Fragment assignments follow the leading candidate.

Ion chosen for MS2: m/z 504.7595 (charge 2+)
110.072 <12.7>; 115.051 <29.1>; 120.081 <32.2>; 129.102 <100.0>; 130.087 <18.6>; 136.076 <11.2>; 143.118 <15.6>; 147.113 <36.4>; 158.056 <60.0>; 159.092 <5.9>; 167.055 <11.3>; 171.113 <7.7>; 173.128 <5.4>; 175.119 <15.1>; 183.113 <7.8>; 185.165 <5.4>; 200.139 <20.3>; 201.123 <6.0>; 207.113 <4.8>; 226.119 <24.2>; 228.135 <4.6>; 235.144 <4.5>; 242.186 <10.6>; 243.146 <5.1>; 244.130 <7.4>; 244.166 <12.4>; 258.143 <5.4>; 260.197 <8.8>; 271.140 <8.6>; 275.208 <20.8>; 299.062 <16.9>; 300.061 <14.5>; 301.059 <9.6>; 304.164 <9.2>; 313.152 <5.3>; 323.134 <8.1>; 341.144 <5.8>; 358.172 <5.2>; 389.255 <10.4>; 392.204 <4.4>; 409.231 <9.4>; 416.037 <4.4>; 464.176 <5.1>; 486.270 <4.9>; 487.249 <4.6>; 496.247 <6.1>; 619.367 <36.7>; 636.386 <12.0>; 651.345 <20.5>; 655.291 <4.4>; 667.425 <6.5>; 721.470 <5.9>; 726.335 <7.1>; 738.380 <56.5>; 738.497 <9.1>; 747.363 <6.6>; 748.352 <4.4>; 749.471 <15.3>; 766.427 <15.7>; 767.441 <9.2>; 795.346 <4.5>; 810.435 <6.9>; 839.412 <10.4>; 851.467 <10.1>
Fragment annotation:
y1: 147.11
y2: 275.21
y5: 651.35
y6: 738.38
y7: 851.47
b1: 158.06
b2: 271.14
b3: 358.17
y1-H2O: 129.10
y1-NH3: 130.09
y4-H2O: 486.27
y4-NH3: 487.25
y4-NH3++: 244.13
b3-NH3: 341.14
a2: 243.15
precursor-NH3++: 496.25
int(SFND): 464.18
Imm-F: 120.08
Putative peptide: [+43.0058]-NISFNDKK 0.90
Modified residues: carbamylation on the N-terminus | Calculated monoisotopic mass: 1007.5036 Da | Mass error: +0.8 ppm | Bonds covered: 5 of 7 | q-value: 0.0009 | Neutral mass: 1007.504 Da | Order not shown by the fragments: F4-D6

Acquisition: Sample species: Homo sapiens. Sample details: strain: U2OS; material: cells. Protease used: trypsin. The peptides were measured on Q Exactive.